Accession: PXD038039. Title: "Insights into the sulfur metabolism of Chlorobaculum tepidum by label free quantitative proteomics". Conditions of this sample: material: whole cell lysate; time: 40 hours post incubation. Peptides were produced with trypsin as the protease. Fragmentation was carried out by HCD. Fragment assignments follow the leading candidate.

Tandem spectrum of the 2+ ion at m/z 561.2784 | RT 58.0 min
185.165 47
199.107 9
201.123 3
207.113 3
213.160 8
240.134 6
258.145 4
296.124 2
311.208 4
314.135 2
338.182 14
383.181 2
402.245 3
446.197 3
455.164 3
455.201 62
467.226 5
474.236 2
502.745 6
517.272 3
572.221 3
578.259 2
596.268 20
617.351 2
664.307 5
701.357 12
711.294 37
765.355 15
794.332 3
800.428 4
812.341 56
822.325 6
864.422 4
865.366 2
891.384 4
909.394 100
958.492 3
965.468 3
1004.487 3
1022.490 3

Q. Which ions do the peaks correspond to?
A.
y2 +YR	338.182
y3 +E	467.226
y4 +E	596.268
y5 +D	711.294
y6 +T	812.341
y7 +P	909.394
y7^2	455.201
b2 +VI	213.160
y4-18	578.259
y6-18	794.332
y7-18	891.384
y7-18^2	446.197
a2	185.165
int(PT)	199.107
int(PTD-18)	296.124
int(PTD)	314.135
int(PTDEE)	572.221

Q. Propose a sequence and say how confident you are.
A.
#1 VIPTDEEYR, probability 0.99
Looks chimeric with: VGTVTM[Oxidation]DQVR (2+), giving b3 258.145, y3 402.245, y4 517.272, y5 664.307, y6 765.355, y7 864.422, y8 965.468, y9 1022.490